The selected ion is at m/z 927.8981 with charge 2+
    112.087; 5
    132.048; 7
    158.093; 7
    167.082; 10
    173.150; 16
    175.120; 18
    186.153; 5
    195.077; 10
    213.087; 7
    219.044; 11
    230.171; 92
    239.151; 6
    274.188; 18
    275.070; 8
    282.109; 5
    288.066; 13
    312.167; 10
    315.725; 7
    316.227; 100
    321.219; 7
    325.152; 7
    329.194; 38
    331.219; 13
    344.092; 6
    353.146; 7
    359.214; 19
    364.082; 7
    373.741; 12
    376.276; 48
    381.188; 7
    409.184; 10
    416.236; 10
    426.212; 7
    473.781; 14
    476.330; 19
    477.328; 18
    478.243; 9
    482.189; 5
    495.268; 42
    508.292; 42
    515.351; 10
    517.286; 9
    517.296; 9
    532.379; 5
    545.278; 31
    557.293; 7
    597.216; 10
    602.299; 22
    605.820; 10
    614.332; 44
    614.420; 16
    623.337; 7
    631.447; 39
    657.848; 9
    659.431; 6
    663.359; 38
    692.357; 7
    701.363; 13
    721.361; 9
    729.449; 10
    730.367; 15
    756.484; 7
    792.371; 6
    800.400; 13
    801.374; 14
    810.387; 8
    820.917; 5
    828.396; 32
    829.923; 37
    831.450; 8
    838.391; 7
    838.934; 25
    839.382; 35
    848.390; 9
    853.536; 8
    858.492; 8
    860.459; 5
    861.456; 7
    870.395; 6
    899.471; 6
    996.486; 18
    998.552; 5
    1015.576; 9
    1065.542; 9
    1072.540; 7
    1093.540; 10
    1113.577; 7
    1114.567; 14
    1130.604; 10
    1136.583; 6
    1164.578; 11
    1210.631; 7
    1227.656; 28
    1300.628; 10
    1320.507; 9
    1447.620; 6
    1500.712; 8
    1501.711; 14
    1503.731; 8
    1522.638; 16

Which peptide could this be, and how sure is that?
(+229.16)-EGEGPEVS(+79.97)PAPS(+79.97)PGR
Confidence in the match: 99%

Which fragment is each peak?
112.087 = immonium R-NH3, 158.093 = y1-NH3+, 175.120 = y1+, 230.171 = whole tag, 312.167 = y3-NH3+, 329.194 = y3+, 331.219 = a1+, 359.214 = b1+, 416.236 = b2+, 495.268 = y5-H3PO4+, 517.286 = a3+, 545.278 = b3+, 602.299 = b4+, 663.359 = y7-H3PO4+, 800.400 = a6+, 810.387 = b6-H2O+, 828.396 = b6+, 996.486 = b8-H3PO4+, 1093.540 = b9-H3PO4+, 1164.578 = b10-H3PO4+

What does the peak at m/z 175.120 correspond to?
m/z 175.120, ion y1+, the last residue (R), charge 1+.